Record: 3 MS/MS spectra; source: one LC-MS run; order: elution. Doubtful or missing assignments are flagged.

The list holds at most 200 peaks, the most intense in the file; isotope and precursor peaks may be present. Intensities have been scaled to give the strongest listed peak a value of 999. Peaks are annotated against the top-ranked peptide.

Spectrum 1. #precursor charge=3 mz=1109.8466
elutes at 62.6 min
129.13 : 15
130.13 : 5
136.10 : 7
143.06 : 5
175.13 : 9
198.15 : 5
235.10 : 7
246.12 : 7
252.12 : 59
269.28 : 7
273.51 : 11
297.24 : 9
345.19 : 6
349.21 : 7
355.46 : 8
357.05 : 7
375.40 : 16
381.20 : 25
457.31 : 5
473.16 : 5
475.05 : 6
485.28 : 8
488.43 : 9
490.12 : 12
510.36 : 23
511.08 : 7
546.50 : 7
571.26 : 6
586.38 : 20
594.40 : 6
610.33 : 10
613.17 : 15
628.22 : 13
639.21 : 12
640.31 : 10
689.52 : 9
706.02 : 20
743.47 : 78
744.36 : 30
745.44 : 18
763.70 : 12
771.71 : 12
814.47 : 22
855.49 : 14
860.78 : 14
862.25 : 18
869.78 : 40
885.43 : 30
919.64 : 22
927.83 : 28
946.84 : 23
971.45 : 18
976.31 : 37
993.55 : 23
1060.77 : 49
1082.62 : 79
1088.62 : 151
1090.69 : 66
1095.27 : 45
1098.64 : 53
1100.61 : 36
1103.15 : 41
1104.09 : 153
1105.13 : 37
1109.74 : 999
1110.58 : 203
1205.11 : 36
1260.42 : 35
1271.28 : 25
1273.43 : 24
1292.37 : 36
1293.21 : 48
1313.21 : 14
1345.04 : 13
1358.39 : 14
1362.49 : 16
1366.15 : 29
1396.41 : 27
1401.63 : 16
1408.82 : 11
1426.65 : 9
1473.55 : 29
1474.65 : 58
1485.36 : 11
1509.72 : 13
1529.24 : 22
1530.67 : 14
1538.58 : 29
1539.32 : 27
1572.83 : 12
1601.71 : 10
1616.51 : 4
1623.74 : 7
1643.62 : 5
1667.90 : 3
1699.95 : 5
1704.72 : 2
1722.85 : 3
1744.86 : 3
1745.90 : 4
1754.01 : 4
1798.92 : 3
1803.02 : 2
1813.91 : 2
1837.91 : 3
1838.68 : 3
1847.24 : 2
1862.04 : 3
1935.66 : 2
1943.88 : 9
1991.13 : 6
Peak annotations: 175.13 [y1], 375.40 [y3], 490.12 [y4], 743.47 [y7], 814.47 [y8], 885.43 [y9], 1704.72 [y16], 1345.04 [y26^2], 1474.65 [y28^2], 1538.58 [y29^2], 252.12 [b2], 381.20 [b3], 510.36 [b4], 639.21 [b5], 1408.82 [b12], 1509.72 [b13], 1623.74 [b15], 869.78 [b16^2], 1837.91 [b17], 919.64 [b17^2], 1090.69 [b20^2], 1293.21 [b24^2], 946.84 [b27^3], 473.16 [y4-NH3], 571.26 [y5-H2O], 628.22 [y6-H2O], 1572.83 [y15-NH3], 1744.86 [y17-NH3], 235.10 [b2-NH3], 1104.09 [p-H2O^3], 744.36 [y7 13C], 1745.90 [y17-NH3 13C]
Peptide matches:
1) NHEEEMLALRGQTGGDVN(deam)VEM(ox)DAAPGVDLSR (confidence 40%)
2) NHEEEMLALRGQTGGDVNVEM(ox)DAAPGVDLSR isolated at M+1 (confidence 15%)

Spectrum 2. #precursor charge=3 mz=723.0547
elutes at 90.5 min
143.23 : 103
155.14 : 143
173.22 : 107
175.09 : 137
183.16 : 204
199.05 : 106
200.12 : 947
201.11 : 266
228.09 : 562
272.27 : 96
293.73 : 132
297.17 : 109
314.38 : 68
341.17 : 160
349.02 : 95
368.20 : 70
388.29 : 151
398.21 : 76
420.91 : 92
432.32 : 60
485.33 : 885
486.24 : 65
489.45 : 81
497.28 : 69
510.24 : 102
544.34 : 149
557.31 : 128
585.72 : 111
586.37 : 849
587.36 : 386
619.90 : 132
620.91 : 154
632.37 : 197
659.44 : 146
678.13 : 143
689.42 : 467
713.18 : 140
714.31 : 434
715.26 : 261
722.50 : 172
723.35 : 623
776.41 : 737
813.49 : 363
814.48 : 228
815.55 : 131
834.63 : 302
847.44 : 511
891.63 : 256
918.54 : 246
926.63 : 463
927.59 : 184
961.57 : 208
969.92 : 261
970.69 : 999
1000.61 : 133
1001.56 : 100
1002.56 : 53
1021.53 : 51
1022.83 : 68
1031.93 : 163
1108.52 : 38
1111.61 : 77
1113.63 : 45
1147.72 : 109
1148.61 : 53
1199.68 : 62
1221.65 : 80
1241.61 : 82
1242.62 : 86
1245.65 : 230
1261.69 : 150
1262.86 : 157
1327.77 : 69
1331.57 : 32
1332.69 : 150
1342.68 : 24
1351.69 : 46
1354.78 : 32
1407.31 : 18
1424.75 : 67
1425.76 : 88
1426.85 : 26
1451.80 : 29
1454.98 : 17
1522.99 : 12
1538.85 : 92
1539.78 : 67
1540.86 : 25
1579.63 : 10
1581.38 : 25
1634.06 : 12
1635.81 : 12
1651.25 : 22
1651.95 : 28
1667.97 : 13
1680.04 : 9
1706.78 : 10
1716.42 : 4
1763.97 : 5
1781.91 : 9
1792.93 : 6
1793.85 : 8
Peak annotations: 388.29 [y3], 544.34 [y5], 659.44 [y6], 1000.61 [y9], 1147.72 [y10], 1261.69 [y11], 1424.75 [y12], 713.18 [y12^2], 1538.85 [y13], 1667.97 [y14], 834.63 [y14^2], 926.63 [y16^2], 969.92 [y17^2], 228.09 [b2], 510.24 [b9^2], 297.17 [b3-H2O], 368.20 [b4-H2O], 200.12 [a2], 1001.56 [y9 13C], 1539.78 [y13 13C]
Peptide matches:
1) NLSALENYNFELVDGVKLK isolated at M+1 (confidence 99%)
Explained intensity: 24%; Cleavages seen: 11 of 18; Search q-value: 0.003; Protein's organism: Homo sapiens

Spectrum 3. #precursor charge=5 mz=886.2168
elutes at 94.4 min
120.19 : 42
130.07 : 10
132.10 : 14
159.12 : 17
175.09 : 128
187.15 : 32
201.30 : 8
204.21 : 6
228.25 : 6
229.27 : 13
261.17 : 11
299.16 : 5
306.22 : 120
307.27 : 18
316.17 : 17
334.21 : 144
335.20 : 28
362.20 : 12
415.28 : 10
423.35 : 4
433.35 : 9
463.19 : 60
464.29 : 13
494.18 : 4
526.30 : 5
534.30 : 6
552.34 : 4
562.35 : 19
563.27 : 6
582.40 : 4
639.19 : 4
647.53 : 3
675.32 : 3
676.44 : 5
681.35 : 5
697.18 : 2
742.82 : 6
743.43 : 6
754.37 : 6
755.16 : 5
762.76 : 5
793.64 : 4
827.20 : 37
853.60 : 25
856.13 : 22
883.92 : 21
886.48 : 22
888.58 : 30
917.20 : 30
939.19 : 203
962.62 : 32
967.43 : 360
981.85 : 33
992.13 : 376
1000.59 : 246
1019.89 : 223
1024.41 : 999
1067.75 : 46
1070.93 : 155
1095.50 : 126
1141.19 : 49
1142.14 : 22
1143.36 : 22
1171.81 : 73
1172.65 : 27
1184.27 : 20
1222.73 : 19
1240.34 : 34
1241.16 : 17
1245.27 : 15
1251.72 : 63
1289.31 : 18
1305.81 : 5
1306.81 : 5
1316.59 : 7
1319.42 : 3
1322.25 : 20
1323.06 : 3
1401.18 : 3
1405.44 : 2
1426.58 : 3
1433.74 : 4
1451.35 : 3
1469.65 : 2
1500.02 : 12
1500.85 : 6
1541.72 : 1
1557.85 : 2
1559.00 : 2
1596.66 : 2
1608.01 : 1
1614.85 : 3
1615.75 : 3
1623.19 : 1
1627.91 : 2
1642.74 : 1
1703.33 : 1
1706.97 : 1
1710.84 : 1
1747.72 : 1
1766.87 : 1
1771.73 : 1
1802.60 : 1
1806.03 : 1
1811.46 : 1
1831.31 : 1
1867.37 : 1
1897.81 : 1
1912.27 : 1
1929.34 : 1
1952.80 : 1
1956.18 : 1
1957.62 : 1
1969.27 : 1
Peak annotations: 1171.81 [y21^2], 1240.34 [y22^2], 827.20 [y22^3], 1000.59 [y27^3], 1095.50 [y30^3], 1141.19 [y31^3], 334.21 [b2], 463.19 [b3], 187.15 [y2-NH3], 306.22 [a2], 464.29 [b3 13C]
Peptide matches:
1) FWEVISDEHGIDPTGTYHGDSDLQLERINVYYNEATGGK isolated at M+1 (confidence 75%)

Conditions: Organism: Homo sapiens. Interactome study of the invadopodia scaffold protein TKS5 (SH3PXD2A) in MDA-MB-231 breast cancer cells plated for 90 min on fibrillar type I collagen. Anti-GFP immunoprecipitates from cells stably expressing TKS5-GFP were compared with those from parental cells not expressing TKS5-GFP, in biological triplicate. Conditions of this sample: strain: MDA-MB-231; material: cell lysate; treatment: plated on fibrillar type I collagen; time: 90 min on collagen; extract: anti-GFP immunoprecipitation (GFP-Trap), on-bead digest. Proteolytic enzyme: trypsin. Instrument used: Orbitrap Fusion. Fragmentation used: HCD. Fragment tolerance: 0.5 m/z.